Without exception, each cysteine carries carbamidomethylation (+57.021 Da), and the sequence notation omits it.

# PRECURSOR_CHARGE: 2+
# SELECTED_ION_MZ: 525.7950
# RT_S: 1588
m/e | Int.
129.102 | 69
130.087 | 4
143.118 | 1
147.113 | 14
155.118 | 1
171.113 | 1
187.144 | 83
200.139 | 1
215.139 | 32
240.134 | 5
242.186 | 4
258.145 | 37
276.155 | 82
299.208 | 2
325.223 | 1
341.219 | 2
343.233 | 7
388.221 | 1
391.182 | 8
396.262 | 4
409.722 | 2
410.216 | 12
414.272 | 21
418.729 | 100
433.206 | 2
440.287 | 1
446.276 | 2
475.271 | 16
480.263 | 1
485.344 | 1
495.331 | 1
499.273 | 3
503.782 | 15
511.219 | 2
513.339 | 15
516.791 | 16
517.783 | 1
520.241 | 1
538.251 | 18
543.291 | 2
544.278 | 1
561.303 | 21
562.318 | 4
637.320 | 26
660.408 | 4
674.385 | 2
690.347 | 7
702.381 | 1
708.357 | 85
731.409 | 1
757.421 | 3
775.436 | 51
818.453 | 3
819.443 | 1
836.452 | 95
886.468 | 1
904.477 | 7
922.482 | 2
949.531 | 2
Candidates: {"TLKAVFDEK": "near certain, 99%"}
Modifications: none; Chemical formula: C48H79N11O15; Precursor mass error: -0.3 ppm; Matched intensity: 92%; Order not shown by the fragments: none
Marked peaks: {"y1": 147.113, "y2": 276.155, "y3": 391.182, "y4": 538.251, "y5": 637.320, "y6": 708.357, "y7": 836.452, "y7++": 418.729, "y8": 949.531, "y8++": 475.271, "b2": 215.139, "b3": 343.233, "b4": 414.272, "b5": 513.339, "b6": 660.408, "b7": 775.436, "b7++": 388.221, "b8": 904.477, "y1-H2O": 129.102, "y1-NH3": 130.087, "y2-H2O": 258.145, "y4-H2O": 520.241, "y6-H2O": 690.347, "y7-H2O++": 409.722, "y7-NH3++": 410.216, "b3-H2O": 325.223, "b4-H2O": 396.262, "b5-H2O": 495.331, "b7-H2O": 757.421, "b8-H2O": 886.468, "a2": 187.144, "a5": 485.344, "precursor-H2O++": 516.791, "int. AV-CO": 143.118, "int. AV": 171.113, "int. KA": 200.139, "int. LK": 242.186, "int. KAV": 299.208, "int. AVFD": 433.206, "int. KAVF": 446.276}

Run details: Recorded for this sample: run type: standard. Precursor fragmentation: HCD. The sample consists of synthetic peptides.